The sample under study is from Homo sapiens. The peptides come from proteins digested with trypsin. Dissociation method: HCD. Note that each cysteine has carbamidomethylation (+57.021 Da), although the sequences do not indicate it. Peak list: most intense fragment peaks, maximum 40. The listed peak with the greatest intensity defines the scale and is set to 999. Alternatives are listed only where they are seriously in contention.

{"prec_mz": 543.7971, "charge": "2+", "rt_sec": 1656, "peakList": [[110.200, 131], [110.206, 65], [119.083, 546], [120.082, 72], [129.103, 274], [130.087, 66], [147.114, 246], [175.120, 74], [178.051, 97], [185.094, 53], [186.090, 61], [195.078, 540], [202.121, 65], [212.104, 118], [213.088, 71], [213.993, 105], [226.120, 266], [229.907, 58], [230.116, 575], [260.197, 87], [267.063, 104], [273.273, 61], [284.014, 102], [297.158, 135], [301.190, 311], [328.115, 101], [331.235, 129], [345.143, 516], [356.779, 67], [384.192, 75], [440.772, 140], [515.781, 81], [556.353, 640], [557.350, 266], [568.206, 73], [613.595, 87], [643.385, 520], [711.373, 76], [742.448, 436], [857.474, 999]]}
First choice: TQDVSPQALK
Conf.: 99%
Elemental formula: C46H79N13O17
Mass error: +7.3 ppm
Cleavages seen: 7 of 9
Organism: Homo sapiens
Order not shown by the fragments: T1-Q2, P6-Q7
Annotation: 129.103 y_1-H2O, 130.087 y_1-NH3, 147.114 y_1, 185.094 internal SP, 202.121 a_2, 212.104 b_2-H2O, 213.088 b_2-NH3, 226.120 internal PQ, 230.116 b_2, 260.197 y_2, 297.158 internal PQA, 328.115 b_3-NH3, 331.235 y_3, 345.143 b_3, 384.192 internal SPQA, 556.353 y_5, 643.385 y_6, 742.448 y_7, 857.474 y_8